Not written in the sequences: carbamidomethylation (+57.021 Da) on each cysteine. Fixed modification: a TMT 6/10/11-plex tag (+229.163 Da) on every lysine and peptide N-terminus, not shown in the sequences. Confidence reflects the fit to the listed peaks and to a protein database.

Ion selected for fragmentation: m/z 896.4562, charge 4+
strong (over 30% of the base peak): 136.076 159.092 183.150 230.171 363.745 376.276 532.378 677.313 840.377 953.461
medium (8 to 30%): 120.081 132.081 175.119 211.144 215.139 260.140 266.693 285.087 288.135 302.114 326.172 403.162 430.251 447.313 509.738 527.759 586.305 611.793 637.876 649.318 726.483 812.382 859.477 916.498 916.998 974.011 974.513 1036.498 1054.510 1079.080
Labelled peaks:
- y1 +R, 175.119
- y2 +K, 532.378
- y2++, 266.693
- y8++, 637.876
- y13++, 859.477
- y14++ +N, 916.498
- y15++ +D, 974.011
- y17++ +PL, 1079.080
- b2 +AE, 430.251
- b4 +SC, 677.313
- b5 +Y, 840.377
- b6 +L, 953.461
- b7 +T, 1054.510
- b7-H2O, 1036.498
- a4, 649.318
- a5, 812.382
- internal-PL-CO, 183.150
- internal-PL, 211.144
- internal-LT, 215.139
- internal-TW-CO, 260.140
- internal-TW, 288.135
- internal-WD, 302.114
- internal-PLD, 326.172
- internal-TWD, 403.162
- Y immonium, 136.076
- W immonium, 159.092
- cleaved tag, 230.171
- y14++ iso1, 916.998
- y15++ iso1, 974.513
Peptide call: AESCYLTWDAPLDNGGSEITHYIIDKR
Confidence: good, 90%
Calculated monoisotopic mass: 3581.7866 Da
Matched intensity: 77%
Protein match: Titin (Ttn, A2ASS6)
Organism: Mus musculus

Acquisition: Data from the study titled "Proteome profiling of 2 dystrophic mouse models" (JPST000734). The biological source of the sample is Mus musculus. Experimental condition: strain: C57BL/6 background; material: tibialis anterior muscle; health: mixed: healthy and Duchenne muscular dystrophy models; time: 16 weeks of age; multiplexed genotypes: wild type, mdx, mdx52 (3 mice each); fraction: IEF fraction 38. Protein digestion was performed with trypsin. Run on Q Exactive, fragmented with HCD.